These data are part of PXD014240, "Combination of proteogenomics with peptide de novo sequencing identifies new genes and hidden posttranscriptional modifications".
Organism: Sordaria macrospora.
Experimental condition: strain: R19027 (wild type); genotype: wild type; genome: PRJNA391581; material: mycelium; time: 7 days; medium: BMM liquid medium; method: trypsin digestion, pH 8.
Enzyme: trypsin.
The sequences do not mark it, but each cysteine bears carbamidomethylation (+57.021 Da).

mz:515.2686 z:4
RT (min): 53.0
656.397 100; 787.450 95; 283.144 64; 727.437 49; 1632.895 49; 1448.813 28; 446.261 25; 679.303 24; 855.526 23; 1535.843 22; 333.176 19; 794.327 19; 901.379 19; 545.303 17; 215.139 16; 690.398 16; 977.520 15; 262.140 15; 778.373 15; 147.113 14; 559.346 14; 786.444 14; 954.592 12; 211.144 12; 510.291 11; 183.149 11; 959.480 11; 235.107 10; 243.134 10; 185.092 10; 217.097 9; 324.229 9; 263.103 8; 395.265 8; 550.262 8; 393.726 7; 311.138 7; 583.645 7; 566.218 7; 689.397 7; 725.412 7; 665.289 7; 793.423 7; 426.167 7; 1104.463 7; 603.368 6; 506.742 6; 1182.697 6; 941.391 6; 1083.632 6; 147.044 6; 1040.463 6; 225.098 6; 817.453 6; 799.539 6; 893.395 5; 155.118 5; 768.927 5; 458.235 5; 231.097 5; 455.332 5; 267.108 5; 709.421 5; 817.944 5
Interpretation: YFDPSHEVEVKAPLLADK, 0.99
Formula: C95H144N22O29 | Matched intensity: 61% | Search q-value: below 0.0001 | Source protein: Nuclear segregation protein (SMACR_01685, A0A8S9A1Y0) | Protein positions: 311-328 | Order not shown by the fragments: Y1-F2, H6-E7
Assignments:
656.397 100 (y6); 787.450 95 (unassigned); 283.144 64 (a2); 727.437 49 (y7); 1632.895 49 (y15); 1448.813 28 (y13); 446.261 25 (y4); 679.303 24 (int. PSHEVE); 855.526 23 (y8); 1535.843 22 (y14); 333.176 19 (y3); 794.327 19 (unassigned); 901.379 19 (unassigned); 545.303 17 (unassigned); 215.139 16 (unassigned); 690.398 16 (unassigned); 977.520 15 (unassigned); 262.140 15 (y2); 778.373 15 (unassigned); 147.113 14 (y1); 559.346 14 (y5); 786.444 14 (unassigned); 954.592 12 (y9); 211.144 12 (int. PL); 510.291 11 (int. PLLAD); 183.149 11 (int. PL-CO); 959.480 11 (unassigned); 235.107 10 (int. FD-CO); 243.134 10 (unassigned); 185.092 10 (int. PS); 217.097 9 (unassigned); 324.229 9 (int. PLL); 263.103 8 (int. FD); 395.265 8 (int. APLL); 550.262 8 (int. PSHEV); 393.726 7 (unassigned); 311.138 7 (b2); 583.645 7 (unassigned); 566.218 7 (unassigned); 689.397 7 (unassigned); 725.412 7 (unassigned); 665.289 7 (unassigned); 793.423 7 (unassigned); 426.167 7 (b3); 1104.463 7 (b9); 603.368 6 (unassigned); 506.742 6 (unassigned); 1182.697 6 (y11); 941.391 6 (unassigned); 1083.632 6 (y10); 147.044 6 (unassigned); 1040.463 6 (unassigned); 225.098 6 (int. SH); 817.453 6 (unassigned); 799.539 6 (unassigned); 893.395 5 (unassigned); 155.118 5 (unassigned); 768.927 5 (unassigned); 458.235 5 (unassigned); 231.097 5 (unassigned); 455.332 5 (unassigned); 267.108 5 (int. HE); 709.421 5 (y7-H2O); 817.944 5 (unassigned)